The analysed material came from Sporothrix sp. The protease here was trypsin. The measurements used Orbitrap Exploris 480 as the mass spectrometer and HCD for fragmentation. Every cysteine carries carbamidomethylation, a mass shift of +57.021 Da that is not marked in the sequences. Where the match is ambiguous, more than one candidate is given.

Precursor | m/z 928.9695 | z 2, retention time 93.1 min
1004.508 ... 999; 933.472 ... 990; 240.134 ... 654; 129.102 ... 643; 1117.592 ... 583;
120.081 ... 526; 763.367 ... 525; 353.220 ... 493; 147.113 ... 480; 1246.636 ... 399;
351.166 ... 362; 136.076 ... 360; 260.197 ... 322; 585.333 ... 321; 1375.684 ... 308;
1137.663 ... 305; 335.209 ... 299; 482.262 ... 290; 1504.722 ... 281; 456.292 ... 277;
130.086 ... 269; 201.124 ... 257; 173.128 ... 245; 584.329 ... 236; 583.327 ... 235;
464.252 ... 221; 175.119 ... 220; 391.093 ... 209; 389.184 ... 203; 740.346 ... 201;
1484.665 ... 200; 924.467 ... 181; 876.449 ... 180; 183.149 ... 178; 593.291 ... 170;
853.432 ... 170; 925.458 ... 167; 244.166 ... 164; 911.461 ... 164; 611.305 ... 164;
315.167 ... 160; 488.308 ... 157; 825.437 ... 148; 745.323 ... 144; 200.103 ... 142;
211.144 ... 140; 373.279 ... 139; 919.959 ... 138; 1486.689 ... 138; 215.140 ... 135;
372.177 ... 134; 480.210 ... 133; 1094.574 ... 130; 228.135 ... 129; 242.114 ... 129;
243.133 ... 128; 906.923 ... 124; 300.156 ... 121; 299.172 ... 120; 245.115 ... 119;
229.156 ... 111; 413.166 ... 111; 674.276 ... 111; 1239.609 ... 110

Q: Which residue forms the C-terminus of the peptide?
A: K (lysine).

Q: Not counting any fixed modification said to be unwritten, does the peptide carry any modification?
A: Yes - cyclisation to pyroglutamate on the N-terminus.

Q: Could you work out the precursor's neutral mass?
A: 1855.924 Da, which is the difference m/z − 1.00728 multiplied by 2.

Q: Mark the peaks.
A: [(147.11, "y1 +K"), (260.20, "y2 +L"), (373.28, "y3 +I"), (488.31, "y4 +D"), (763.37, "y6 +CD"), (876.45, "y7 +I"), (933.47, "y8 +G"), (1004.51, "y9 +A"), (1117.59, "y10 +L"), (1246.64, "y11 +E"), (1375.68, "y12 +E"), (1504.72, "y13 +E"), (240.13, "b2 +[-17.0265]-QK"), (353.22, "b3 +I"), (482.26, "b4 +E"), (611.31, "b5 +E"), (740.35, "b6 +E"), (853.43, "b7 +L"), (924.47, "b8 +A"), (1094.57, "b10 +GI"), (1484.67, "b13 +CDD"), (129.10, "y1-H2O"), (130.09, "y1-NH3"), (335.21, "b3-H2O"), (464.25, "b4-H2O"), (593.29, "b5-H2O"), (825.44, "a7"), (919.96, "precursor-H2O²⁺"), (215.14, "internal-IE-CO"), (243.13, "internal-IE"), (372.18, "internal-IEE"), (391.09, "internal-CDD")]

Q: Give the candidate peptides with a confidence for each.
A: [-17.0265]-QKIEEELAGICDDILK
Match confidence: 0.99

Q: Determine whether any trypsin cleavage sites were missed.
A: Number missed: 1, directly after K2.

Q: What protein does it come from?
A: 14-3-3 protein (BMH1, A0ABP0BRB1, Sporothrix eucalyptigena), residues 86 to 101; it is shared, with other genes numbering 1.